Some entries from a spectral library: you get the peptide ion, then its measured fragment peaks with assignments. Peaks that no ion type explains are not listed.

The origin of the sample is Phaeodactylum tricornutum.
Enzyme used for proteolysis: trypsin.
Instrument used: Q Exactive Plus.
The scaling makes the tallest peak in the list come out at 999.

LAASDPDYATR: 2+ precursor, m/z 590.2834
175.118 98 y1
185.091 29 internal DP-CO
185.128 461 b2
213.086 38 internal DP
230.113 25 internal AAS
256.091 65 internal ASD-H2O
256.164 94 b3
274.102 47 internal ASD
276.164 25 y2
345.139 22 internal AASD
347.202 34 y3
361.675 137 y6++
419.189 24 y7++
458.224 37 b5
489.219 35 y9-H2O++
510.265 206 y4
625.290 45 y5
705.320 27 y6-NH3
722.344 999 y6
837.370 120 y7
924.402 240 y8
995.439 368 y9
1066.477 148 y10
Chance of being right: 99%

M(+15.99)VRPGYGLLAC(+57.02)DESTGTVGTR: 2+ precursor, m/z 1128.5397
175.118 32 y1
316.160 11 y3-NH3
333.187 10 y3
339.213 26 b3-CH4SO
403.210 22 b3
590.324 10 y6
778.403 31 y8
907.444 98 y9
927.438 24 y18++
996.973 13 y19-NH3++
1055.021 16 y20++
1056.559 13 b10-H2O
1096.541 999 precursor-CH4SO++
1119.532 35 precursor-H2O++
1182.503 11 y11
1253.539 17 y12
1285.631 57 b12-CH4SO
1349.628 33 b12
1366.622 13 y13
1414.675 12 b13-CH4SO
1478.675 11 b13
1536.729 15 y15
1853.865 55 y18
Chance of being right: 99%

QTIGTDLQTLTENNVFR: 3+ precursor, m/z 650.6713
158.092 289 y1-NH3
175.118 606 y1
212.102 266 b2-H2O
213.086 142 b2-NH3
230.113 135 b2
322.185 198 y2
325.186 117 b3-H2O
340.124 157 internal ENN-H2O
358.134 463 internal ENN
387.186 147 internal IGTD
535.297 118 y4
598.279 404 b6-H2O
616.289 216 b6
711.366 191 b7-H2O
761.358 107 y6-NH3
778.380 465 y6
839.424 153 b8-H2O
879.428 999 y7
992.516 274 y8
1075.541 120 y9-H2O
1093.560 289 y9
Chance of being right: 99%

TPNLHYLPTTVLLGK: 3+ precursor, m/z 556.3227
129.102 212 y1-H2O
130.086 90 y1-NH3
136.075 999 imm(Y)
147.112 120 y1
171.112 181 a2
173.127 75 internal TV-CO
181.096 173 b2-H2O
186.123 66 y2-H2O
199.107 134 b2
200.138 78 internal NL-CO
201.122 85 internal TV
204.133 248 y2
212.101 74 internal PN
228.133 61 internal NL
282.145 147 b5++
285.154 117 a3
300.154 62 internal PTT
301.126 68 internal HY
314.206 82 internal TVL
317.216 187 y3
325.185 44 internal PNL
363.678 59 b6++
399.221 112 internal PTTV
414.210 56 internal LHY
414.762 146 y8++
426.234 56 b4
430.299 184 y4
462.243 147 internal PNLH
512.304 134 internal PTTVL
529.370 95 y5
535.297 112 a5
545.279 169 b5-H2O
563.289 330 b5
625.305 122 internal PNLHY
630.414 157 y6
708.342 76 b6-H2O
726.354 230 b6
731.461 143 y7
738.391 76 internal PNLHYL
810.509 52 y8-H2O
828.520 732 y8
839.438 111 b7
Chance of being right: 99%